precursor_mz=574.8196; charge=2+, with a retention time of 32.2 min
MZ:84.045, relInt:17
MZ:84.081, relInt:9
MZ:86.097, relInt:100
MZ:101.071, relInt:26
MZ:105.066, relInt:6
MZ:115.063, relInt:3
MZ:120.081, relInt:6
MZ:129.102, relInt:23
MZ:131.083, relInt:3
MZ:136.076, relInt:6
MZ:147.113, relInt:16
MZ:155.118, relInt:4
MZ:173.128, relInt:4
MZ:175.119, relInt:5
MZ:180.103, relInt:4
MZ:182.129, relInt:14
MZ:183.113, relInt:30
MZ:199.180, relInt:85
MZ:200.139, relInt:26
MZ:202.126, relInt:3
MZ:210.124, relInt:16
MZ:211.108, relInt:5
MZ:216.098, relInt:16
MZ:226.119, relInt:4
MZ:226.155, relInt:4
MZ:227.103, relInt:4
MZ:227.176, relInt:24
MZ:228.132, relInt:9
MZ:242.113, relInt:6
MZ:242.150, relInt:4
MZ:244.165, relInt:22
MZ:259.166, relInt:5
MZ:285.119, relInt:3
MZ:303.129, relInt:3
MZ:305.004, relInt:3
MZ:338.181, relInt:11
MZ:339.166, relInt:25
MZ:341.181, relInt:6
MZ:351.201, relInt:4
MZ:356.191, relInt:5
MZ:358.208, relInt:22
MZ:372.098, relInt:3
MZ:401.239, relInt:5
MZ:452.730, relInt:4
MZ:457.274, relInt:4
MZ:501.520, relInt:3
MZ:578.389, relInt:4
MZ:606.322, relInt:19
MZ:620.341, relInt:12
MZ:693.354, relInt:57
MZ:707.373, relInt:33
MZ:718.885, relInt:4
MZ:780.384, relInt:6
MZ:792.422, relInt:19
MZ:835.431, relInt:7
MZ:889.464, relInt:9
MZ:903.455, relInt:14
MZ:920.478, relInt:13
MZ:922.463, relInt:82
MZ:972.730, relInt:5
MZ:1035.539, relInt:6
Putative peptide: LLSQSYVNPK
Confidence: firm, 99%
Mods: none
Calculated mass: 1147.6237 Da
Error: +0.8 ppm
Bonds covered: 9 of 9
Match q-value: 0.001
Taxon: Paramecium tetraurelia
Order taken from the database: none
Assigned peaks:
MZ:84.045, relInt:17, ann:immonium Q-NH3
MZ:84.081, relInt:9, ann:immonium K-NH3
MZ:86.097, relInt:100, ann:immonium L/I
MZ:101.071, relInt:26, ann:immonium Q
MZ:105.066, relInt:6, ann:n/a
MZ:115.063, relInt:3, ann:n/a
MZ:120.081, relInt:6, ann:n/a
MZ:129.102, relInt:23, ann:y1-H2O+
MZ:131.083, relInt:3, ann:n/a
MZ:136.076, relInt:6, ann:immonium Y
MZ:147.113, relInt:16, ann:y1+
MZ:155.118, relInt:4, ann:n/a
MZ:173.128, relInt:4, ann:n/a
MZ:175.119, relInt:5, ann:n/a
MZ:180.103, relInt:4, ann:n/a
MZ:182.129, relInt:14, ann:n/a
MZ:183.113, relInt:30, ann:n/a
MZ:199.180, relInt:85, ann:a2+
MZ:200.139, relInt:26, ann:n/a
MZ:202.126, relInt:3, ann:n/a
MZ:210.124, relInt:16, ann:n/a
MZ:211.108, relInt:5, ann:n/a
MZ:216.098, relInt:16, ann:internal SQ
MZ:226.119, relInt:4, ann:n/a
MZ:226.155, relInt:4, ann:y2-H2O+
MZ:227.103, relInt:4, ann:n/a
MZ:227.176, relInt:24, ann:b2+
MZ:228.132, relInt:9, ann:n/a
MZ:242.113, relInt:6, ann:n/a
MZ:242.150, relInt:4, ann:n/a
MZ:244.165, relInt:22, ann:y2+
MZ:259.166, relInt:5, ann:n/a
MZ:285.119, relInt:3, ann:internal SQS-H2O
MZ:303.129, relInt:3, ann:internal SQS
MZ:305.004, relInt:3, ann:n/a
MZ:338.181, relInt:11, ann:n/a
MZ:339.166, relInt:25, ann:n/a
MZ:341.181, relInt:6, ann:y3-NH3+
MZ:351.201, relInt:4, ann:n/a
MZ:356.191, relInt:5, ann:n/a
MZ:358.208, relInt:22, ann:y3+
MZ:372.098, relInt:3, ann:n/a
MZ:401.239, relInt:5, ann:n/a
MZ:452.730, relInt:4, ann:y8-H2O++
MZ:457.274, relInt:4, ann:y4+
MZ:501.520, relInt:3, ann:n/a
MZ:578.389, relInt:4, ann:n/a
MZ:606.322, relInt:19, ann:n/a
MZ:620.341, relInt:12, ann:y5+
MZ:693.354, relInt:57, ann:n/a
MZ:707.373, relInt:33, ann:y6+
MZ:718.885, relInt:4, ann:n/a
MZ:780.384, relInt:6, ann:n/a
MZ:792.422, relInt:19, ann:n/a
MZ:835.431, relInt:7, ann:y7+
MZ:889.464, relInt:9, ann:n/a
MZ:903.455, relInt:14, ann:n/a
MZ:920.478, relInt:13, ann:n/a
MZ:922.463, relInt:82, ann:y8+
MZ:972.730, relInt:5, ann:n/a
MZ:1035.539, relInt:6, ann:y9+

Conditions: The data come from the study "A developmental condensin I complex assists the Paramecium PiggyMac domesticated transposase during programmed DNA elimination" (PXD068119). The sample material stems from Paramecium tetraurelia. The sample was digested using trypsin. The measurements were made on timsTOF Pro 2.